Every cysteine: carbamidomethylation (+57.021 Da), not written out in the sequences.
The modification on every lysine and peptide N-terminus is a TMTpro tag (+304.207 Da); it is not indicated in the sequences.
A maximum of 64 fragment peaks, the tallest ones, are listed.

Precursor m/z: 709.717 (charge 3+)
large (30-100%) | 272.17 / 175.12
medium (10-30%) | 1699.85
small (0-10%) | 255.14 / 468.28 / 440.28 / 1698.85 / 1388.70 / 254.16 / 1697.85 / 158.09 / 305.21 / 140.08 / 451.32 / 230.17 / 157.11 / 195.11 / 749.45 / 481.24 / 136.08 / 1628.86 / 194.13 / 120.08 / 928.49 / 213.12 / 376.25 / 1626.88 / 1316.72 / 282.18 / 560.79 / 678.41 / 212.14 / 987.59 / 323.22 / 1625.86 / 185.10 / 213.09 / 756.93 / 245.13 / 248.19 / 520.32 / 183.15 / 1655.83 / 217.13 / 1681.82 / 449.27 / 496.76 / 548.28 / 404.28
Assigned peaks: 175.12 is y1 +R, 272.17 is y2 +P, 468.28 is b1 +Y, 678.41 is b3 +PL, 749.45 is b4 +A, 756.93 is b10++, 928.49 is b13++ +MPD, 157.11 is y1-H2O, 158.09 is y1-NH3, 254.16 is y2-H2O, 255.14 is y2-NH3, 987.59 is b6-NH3, 1626.88 is b11-NH3, 440.28 is a1, 213.09 is int PD, 217.13 is int PF-CO, 245.13 is int PF, 282.18 is int PLA, 120.08 is imm(F), 136.08 is imm(Y), 305.21 is whole tag
Potential peptides:
1. YPLAVRPFYTMPDPR (90%)
Formula: C94[13C]7H152N22[15N]2O24S
Explained intensity: 74%
Backbone bonds with an ion: 6 of 14
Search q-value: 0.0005
Taxon: Rattus norvegicus
Neutral mass: 2126.129 Da
Stretches of unproven order: P2-L3, V5-T10, M11-D13

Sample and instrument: Organism: Rattus norvegicus. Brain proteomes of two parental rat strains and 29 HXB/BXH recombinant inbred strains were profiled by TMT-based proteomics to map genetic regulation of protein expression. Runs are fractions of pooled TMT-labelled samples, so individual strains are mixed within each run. Conditions of this sample: material: whole brain. Enzyme: trypsin. Spectra were acquired by HCD fragmentation; the instrument was Orbitrap Fusion.